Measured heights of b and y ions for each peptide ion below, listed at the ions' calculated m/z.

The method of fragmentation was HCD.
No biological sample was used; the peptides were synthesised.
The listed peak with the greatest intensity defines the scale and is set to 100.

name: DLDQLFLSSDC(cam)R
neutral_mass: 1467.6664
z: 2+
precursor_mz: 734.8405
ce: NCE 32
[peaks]
[175.119, 54.4] y1
[229.118, 100.0] b2
[335.150, 85.0] y2
[472.204, 38.6] b4
[499.242, 3.1] y8++
[537.209, 19.0] y4
[585.288, 24.7] b5
[624.241, 63.8] y5
[677.327, 1.9] y11++
[737.325, 66.1] y6
[845.440, 2.8] b7
[884.393, 91.3] y7
[932.472, 4.0] b8
[997.477, 42.0] y8
[1125.536, 12.5] y9
[1240.563, 5.5] y10
//

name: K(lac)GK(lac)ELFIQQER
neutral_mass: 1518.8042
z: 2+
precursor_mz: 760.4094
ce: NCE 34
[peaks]
[175.119, 100.0] y1
[258.145, 33.5] b2
[304.162, 6.2] y2
[432.220, 15.7] y3
[458.261, 72.4] b3
[560.279, 44.8] y4
[587.304, 20.4] b4
[673.354, 53.7] b10++
[673.363, 53.7] y5
[820.431, 96.0] y6
[933.515, 81.8] y7
[1062.558, 82.8] y8
[1262.674, 24.6] y9
[1319.695, 56.4] y10
//

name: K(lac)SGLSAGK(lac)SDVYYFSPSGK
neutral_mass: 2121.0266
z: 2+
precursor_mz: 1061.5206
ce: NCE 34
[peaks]
[147.113, 10.7] y1
[204.134, 16.2] y2
[288.155, 40.3] b2
[291.166, 13.3] y3
[345.177, 86.4] b3
[388.219, 100.0] y4
[458.261, 10.0] b4
[475.251, 63.1] y5
[545.293, 6.9] b5
[616.330, 6.5] b6
[622.320, 34.2] y6
[785.383, 40.4] y7
[948.446, 27.6] y8
[1047.515, 12.8] y9
[1249.573, 26.6] y11
[1449.690, 16.0] y12
[1506.711, 22.2] y13
[1577.748, 8.1] y14
[1664.780, 13.8] y15
//